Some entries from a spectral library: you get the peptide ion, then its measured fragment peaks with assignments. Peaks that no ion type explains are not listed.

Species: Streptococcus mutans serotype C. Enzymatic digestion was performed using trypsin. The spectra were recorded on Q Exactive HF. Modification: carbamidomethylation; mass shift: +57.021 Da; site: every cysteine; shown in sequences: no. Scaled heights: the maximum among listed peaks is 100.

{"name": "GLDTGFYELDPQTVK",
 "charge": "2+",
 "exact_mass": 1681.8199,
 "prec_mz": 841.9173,
 "x": [120.081,129.102,130.086,136.076,143.118,147.113,159.076,171.113,177.101,189.087,199.072,205.097,217.082,226.119,229.118,246.183,256.093,274.103,286.140,293.113,306.144,309.156,327.166,347.229,369.176,387.189,416.214,421.171,444.207,521.226,554.329,563.281,572.340,573.267,591.278,669.357,687.367,736.332,800.450,911.484,929.494,1092.557,1239.618,1296.652,1512.718],
 "intensity": [19,4,4,8,26,8,2,16,2,5,4,2,13,9,2,4,9,6,13,6,6,6,9,11,3,6,1,3,4,2,6,3,100,3,4,1,13,2,14,4,21,33,8,11,2],
 "ion": ["immonium F","y1-H2O+","y1-NH3+","immonium Y","a2+","y1+","int(TG)","b2+","int(GF-CO)","int(DT-CO)","int(DT-H2O)","int(GF)","int(DT)","int(PQ)","int(LD)","y2+","int(DTG-H2O)","int(DTG)","b3+","int(YE)","int(TGF)","int(PQT-H2O)","int(PQT)","y3+","b4-H2O+","b4+","a5+","int(DTGF)","b5+","int(YELD)","y5-H2O+","a6+","y5+","b6-H2O+","b6+","y6-H2O+","y6+","b7-H2O+","y7+","y8-H2O+","y8+","y9+","y10+","y11+","y13+"]}
Estimated probability: 99%